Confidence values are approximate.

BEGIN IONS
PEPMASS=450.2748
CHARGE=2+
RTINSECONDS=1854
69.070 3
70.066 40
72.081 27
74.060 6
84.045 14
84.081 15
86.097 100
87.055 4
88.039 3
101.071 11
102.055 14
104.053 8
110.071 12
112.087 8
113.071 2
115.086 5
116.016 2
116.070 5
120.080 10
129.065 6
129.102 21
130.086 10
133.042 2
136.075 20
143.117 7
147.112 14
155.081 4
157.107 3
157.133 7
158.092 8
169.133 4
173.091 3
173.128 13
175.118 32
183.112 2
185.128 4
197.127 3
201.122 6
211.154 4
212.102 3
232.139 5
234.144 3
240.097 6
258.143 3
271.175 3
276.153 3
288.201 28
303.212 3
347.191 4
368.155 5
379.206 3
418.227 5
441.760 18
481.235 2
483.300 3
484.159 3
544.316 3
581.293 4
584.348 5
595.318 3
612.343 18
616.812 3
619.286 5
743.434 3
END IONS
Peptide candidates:
1. RVNLELR, probability 98%
Mass error: +0.2 ppm | Observed mass: 898.535 Da
Peaks accounted for: 175.118 is y1 +R | 288.201 is y2 +L | 743.434 is y6 | 483.300 is b4 | 612.343 is b5 +E | 157.107 is y1-H2O | 158.092 is y1-NH3 | 271.175 is y2-NH3 | 595.318 is b5-NH3 | 584.348 is a5 | 441.760 is precursor-NH3++ | 72.081 is imm(V) | 84.045 is imm(E-H2O) | 86.097 is imm(L/I) | 87.055 is imm(N) | 102.055 is imm(E) | 112.087 is imm(R-NH3)

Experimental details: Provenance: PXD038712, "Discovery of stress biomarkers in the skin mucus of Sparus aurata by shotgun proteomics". This one is from Sparus aurata. Sample details: material: skin mucus; treatment: hypoxia. Digested with trypsin. These spectra were measured on Q Exactive.